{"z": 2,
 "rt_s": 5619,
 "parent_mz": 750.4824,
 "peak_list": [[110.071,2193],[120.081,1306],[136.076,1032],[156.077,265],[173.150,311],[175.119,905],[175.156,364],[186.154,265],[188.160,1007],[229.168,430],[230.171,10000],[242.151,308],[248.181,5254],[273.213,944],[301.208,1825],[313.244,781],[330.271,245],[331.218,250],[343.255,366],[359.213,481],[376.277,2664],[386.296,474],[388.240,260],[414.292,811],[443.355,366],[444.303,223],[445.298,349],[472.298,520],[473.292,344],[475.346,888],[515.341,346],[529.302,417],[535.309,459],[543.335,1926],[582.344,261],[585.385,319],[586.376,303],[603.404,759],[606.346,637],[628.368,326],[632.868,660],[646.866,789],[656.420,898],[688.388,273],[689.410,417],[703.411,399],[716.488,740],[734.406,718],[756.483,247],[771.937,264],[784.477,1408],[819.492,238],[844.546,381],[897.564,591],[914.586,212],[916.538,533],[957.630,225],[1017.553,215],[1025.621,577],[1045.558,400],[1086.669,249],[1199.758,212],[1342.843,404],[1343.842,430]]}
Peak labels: 230.171 = intact tag | 273.213 = a1 | 301.208 = b1 | 376.277 = y1 | 386.296 = a2 | 414.292 = b2 | 475.346 = y2 | 515.341 = a3 | 543.335 = b3 | 586.376 = y3-NH3 | 603.404 = y3 | 656.420 = b4 | 716.488 = y4 | 756.483 = a5 | 784.477 = b5 | 844.546 = y5 | 897.564 = b6 | 957.630 = y6 | 1025.621 = b7 | 1086.669 = y7 | 1199.758 = y8
Rank 1: [+229.1629]-AIELQLQVK[+229.1629] 99%
Calculated mass: 1498.9489 Da
Precursor mass error: +0.9 ppm
Matched intensity: 50%
Bond coverage: 8 of 8
Stretches of unproven order: none

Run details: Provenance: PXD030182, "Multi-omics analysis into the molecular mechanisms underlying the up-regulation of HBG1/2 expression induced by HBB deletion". organism=Homo sapiens. Sample conditions: strain: HUDEP2; material: cells; mixed conditions: wild type and HBB knockout. For digestion, trypsin was used. Which instrument and fragmentation? LTQ Orbitrap and HCD.